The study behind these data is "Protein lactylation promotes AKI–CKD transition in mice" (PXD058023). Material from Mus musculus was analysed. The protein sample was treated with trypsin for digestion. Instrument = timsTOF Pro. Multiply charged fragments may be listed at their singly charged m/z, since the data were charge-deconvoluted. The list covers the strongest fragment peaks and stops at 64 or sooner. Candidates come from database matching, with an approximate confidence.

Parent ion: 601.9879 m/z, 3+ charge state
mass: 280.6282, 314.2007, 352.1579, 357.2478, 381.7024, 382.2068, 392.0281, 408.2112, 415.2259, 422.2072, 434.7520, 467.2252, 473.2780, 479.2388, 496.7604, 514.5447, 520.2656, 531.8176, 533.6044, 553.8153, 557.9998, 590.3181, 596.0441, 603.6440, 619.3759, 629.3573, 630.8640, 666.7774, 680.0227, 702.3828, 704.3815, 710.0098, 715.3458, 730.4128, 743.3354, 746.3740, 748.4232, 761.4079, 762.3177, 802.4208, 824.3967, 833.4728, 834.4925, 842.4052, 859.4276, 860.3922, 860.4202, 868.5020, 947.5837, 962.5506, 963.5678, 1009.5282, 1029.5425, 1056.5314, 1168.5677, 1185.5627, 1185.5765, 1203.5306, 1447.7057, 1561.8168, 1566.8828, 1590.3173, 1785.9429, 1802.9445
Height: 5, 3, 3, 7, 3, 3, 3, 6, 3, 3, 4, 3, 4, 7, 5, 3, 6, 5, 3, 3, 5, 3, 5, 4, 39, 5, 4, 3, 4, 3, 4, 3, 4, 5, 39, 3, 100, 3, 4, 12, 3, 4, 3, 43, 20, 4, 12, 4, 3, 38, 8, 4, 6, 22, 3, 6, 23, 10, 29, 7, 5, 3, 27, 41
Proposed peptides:
- IEHSFEVK[hydroxyisobutyryl]EYVLPK [0.90]
Theoretical neutral mass: 1802.9455 Da
Error: -2.0 ppm
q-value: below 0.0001
Neutral mass: 1802.942 Da
Interpreted peaks: 357.2478 [y3]; 467.2252 [b4]; 473.2780 [internal YVLP]; 590.3181 [internal FEVK[hydroxyisobutyryl]]; 619.3759 [y5]; 704.3815 [y11-17^2]; 715.3458 [b11-18^2]; 730.4128 [y6-18]; 743.3354 [b6]; 748.4232 [y6]; 824.3967 [b7-18]; 842.4052 [b7]; 962.5506 [y7]; 1056.5314 [b8]; 1185.5765 [b9]; 1447.7057 [b11]; 1561.8168 [y12]